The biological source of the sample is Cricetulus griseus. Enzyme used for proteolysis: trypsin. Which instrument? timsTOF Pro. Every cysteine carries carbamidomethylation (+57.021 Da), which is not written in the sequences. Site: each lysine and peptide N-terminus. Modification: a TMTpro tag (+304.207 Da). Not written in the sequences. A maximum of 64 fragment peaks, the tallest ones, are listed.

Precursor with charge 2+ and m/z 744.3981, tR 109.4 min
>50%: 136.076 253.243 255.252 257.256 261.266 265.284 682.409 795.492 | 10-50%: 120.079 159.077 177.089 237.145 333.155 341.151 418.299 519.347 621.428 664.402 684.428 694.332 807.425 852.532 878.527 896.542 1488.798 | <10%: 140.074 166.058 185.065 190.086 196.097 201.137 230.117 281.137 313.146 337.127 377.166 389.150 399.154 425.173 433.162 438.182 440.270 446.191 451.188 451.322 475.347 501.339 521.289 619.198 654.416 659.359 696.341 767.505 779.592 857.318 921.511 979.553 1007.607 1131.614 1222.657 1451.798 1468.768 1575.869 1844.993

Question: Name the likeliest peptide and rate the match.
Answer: ITYITQTDASA
Assignment confidence: 99%

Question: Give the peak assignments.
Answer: {"682.41": "b3", "795.49": "b4", "136.08": "Imm-Y", "896.54": "b5", "519.35": "b2", "159.08": "y2-H2O", "418.30": "b1", "177.09": "y2", "878.53": "b5-H2O", "664.40": "b3-H2O", "654.42": "a3", "767.51": "a4", "446.19": "y5-H2O", "1222.66": "b8-H2O", "230.12": "y3-H2O", "501.34": "b2-H2O"}

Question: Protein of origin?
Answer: CKLF-like MARVEL transmembrane domain containing 7 (Cmtm7, A0A8C2MDV4), residues 157 to 167.